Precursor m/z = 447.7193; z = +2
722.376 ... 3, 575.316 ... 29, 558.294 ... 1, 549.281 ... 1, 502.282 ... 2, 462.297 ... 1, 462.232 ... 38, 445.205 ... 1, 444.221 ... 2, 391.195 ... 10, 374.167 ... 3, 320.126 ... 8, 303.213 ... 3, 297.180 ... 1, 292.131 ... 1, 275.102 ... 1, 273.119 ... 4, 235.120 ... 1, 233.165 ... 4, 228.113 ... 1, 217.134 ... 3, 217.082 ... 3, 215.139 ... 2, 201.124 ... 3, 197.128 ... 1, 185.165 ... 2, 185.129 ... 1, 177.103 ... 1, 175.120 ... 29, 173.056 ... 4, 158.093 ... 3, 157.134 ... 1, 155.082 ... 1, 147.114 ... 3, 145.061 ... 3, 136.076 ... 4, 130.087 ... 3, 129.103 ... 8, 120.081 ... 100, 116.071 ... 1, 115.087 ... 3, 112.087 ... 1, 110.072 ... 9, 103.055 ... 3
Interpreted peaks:
- 112.087: immonium R-NH3
- 120.081: immonium F
- 145.061: a2
- 157.134: int. LA-CO
- 158.093: y1-NH3
- 173.056: b2
- 175.120: y1
- 185.129: int. LA
- 217.082: int. TD
- 273.119: y2-NH3
- 292.131: a3
- 320.126: b3
- 374.167: y3-NH3
- 391.195: y3
- 444.221: y4-H2O
- 445.205: y4-NH3
- 462.232: y4
- 558.294: y5-NH3
- 575.316: y5
Possible sequences:
#1 DGFLATDR (prob. 99%)
PTMs: none
Theoretical neutral mass: 893.4243 Da
Intensity explained: 79%
Backbone bonds with an ion: 5 of 7
Species: Neurospora crassa

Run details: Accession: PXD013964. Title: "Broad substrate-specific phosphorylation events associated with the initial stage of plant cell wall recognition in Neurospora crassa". In terms of species, the sample is from Neurospora crassa. Sample conditions: strain: FGSC 2489; genotype: wild type; medium: Vogel's salts, pre-grown on 2% sucrose; treatment: D-xylose; dose: 2 mM; time: 2 minute. Proteins were proteolysed with trypsin. MS used: Q Exactive.